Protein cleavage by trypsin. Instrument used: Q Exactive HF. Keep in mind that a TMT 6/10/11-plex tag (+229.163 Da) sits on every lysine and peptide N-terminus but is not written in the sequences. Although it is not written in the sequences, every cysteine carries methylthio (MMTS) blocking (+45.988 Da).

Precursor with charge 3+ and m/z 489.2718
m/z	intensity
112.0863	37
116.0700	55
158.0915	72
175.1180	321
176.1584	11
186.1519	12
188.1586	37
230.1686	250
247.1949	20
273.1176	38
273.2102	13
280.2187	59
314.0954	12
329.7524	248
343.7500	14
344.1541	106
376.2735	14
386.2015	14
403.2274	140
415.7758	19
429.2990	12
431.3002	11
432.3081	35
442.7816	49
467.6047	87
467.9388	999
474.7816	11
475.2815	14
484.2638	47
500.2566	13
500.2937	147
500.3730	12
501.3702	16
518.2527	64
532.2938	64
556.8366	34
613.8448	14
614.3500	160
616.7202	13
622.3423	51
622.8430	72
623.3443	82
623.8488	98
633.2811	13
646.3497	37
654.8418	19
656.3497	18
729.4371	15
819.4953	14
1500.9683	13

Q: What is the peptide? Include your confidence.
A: KVM[+15.9949]DDLDR (confidence 99%)

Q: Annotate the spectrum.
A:
- 175.1180: y1
- 403.2274: y3
- 518.2527: y4
- 633.2811: y5
- 343.7500: b2++
- 474.7816: b4++
- 532.2938: b5++
- 646.3497: b7++
- 158.0915: y1-NH3
- 273.1176: y2-NH3
- 386.2015: y3-NH3
- 467.9388: prec-CH4SO+++
- 112.0863: Imm-R-NH3
- 230.1686: cleaved tag
- 475.2815: b4++ isotope

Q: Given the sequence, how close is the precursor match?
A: Theoretical m/z = 489.2743, thus error = -5.2 ppm.